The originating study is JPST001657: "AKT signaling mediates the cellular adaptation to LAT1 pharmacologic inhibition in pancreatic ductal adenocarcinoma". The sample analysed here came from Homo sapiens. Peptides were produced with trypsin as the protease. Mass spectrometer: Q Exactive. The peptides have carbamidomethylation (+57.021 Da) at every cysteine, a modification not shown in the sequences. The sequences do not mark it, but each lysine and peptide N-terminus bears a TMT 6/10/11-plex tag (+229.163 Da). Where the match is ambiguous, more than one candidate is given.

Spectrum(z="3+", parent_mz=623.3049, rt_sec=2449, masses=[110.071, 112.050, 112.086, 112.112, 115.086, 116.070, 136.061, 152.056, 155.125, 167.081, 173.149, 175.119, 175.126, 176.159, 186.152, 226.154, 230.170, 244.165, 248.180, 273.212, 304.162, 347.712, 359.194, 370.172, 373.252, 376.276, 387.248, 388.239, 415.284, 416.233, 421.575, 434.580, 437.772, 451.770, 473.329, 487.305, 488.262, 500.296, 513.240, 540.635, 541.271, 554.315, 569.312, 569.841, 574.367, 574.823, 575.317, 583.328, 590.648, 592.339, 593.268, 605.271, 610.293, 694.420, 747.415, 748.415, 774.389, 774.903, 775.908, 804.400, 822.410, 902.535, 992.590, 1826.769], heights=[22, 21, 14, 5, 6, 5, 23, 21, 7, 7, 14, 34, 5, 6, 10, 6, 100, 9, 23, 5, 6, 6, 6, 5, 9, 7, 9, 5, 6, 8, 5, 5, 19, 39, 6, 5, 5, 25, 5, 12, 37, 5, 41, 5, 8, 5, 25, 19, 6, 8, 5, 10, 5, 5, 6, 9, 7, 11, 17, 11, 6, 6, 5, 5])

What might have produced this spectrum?
GEKEPPS[Phospho]PGM[Oxidation]ER
Conf.: very strong, 99%
Close rivals: none close

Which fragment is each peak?
112.086 immonium R-NH3; 175.119 y_1; 230.170 tag ion; 304.162 y_2; 387.248 b_3++; 388.239 a_2; 416.233 b_2; 451.770 b_4++; 500.296 b_5++; 541.271 y_5-CH4SO; 583.328 b_7-H3PO4++; 590.648 p-H3PO4+++; 605.271 y_5; 902.535 b_4

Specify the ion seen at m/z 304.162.
At m/z 304.162 the ion is y_2, which denotes the last 2 residues (ER), charge 1+.

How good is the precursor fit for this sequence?
-1.3 ppm, based on a calculated m/z of 623.3057.

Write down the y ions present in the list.
y1, y2 and y5.